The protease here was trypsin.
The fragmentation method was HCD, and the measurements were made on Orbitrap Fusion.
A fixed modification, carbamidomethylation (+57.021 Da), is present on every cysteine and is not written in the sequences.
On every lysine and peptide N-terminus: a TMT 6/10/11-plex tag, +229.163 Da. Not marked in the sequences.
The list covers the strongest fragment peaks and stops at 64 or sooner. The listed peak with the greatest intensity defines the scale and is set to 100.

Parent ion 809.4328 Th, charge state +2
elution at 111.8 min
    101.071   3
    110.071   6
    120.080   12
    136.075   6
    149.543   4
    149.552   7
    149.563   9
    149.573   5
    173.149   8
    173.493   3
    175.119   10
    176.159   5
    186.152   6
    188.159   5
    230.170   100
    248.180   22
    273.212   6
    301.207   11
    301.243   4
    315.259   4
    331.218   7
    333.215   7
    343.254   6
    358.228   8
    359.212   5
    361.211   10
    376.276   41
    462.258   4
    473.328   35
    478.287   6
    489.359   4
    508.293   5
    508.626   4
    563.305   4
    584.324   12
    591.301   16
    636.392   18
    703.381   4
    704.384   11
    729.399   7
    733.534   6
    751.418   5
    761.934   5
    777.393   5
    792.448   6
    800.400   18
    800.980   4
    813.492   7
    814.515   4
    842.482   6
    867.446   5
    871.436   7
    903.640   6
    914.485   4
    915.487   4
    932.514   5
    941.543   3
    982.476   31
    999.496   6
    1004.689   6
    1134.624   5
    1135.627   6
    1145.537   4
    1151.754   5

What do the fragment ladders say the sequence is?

The precursor ion at m/z 809.4328 carries charge 2+, so its neutral mass is 1616.851 Da.

y series from the C-terminal end, starting value H2O + H+ (19.018):
y1 376.276: +357.258 = K(+229.16)
y2 473.328: +97.052 = P
y3 636.392: +163.064 = Y
y4 751.418: +115.026 = D
y5 914.485: +163.067 = Y
Intact peptide (MH+) less the final y ion: 703.37 = a gap (residues unknown)

The b-ion series, read from the N-terminus, with a start of 1.007 (one proton):
b1 361.211: +360.204 = M with the terminal +229.16
b2 462.258: +101.047 = T
b3 591.301: +129.043 = E
b4 704.384: +113.083 = L/I
b5 867.446: +163.062 = Y
b6 982.476: +115.030 = D
b7 1145.537: +163.061 = Y
MH+ - H2O - last b ion: 454.31 = a gap consistent with K(+229.16) + P

The assignment is MTELYDYPK, and calculation gives its mass as 1616.853 Da. The masses do not tell L from I, so that choice is not read from the ladders.

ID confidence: confident
Matched peaks:
136.075	immonium Y
230.170	tag ion
333.215	a1
361.211	b1
376.276	y1
462.258	b2
473.328	y2
563.305	a3
591.301	b3
636.392	y3
704.384	b4
751.418	y4
867.446	b5
914.485	y5
915.487	y5 13C
982.476	b6
1145.537	b7
Further peaks fit a co-eluting peptide: AGPETDAQFQFTGIKK [z=3] - b2 358.228, b4 584.324, y2 733.534, b6 800.400, b7 871.436, y4 903.640, b8 999.496, y5 1004.689, y6 1151.754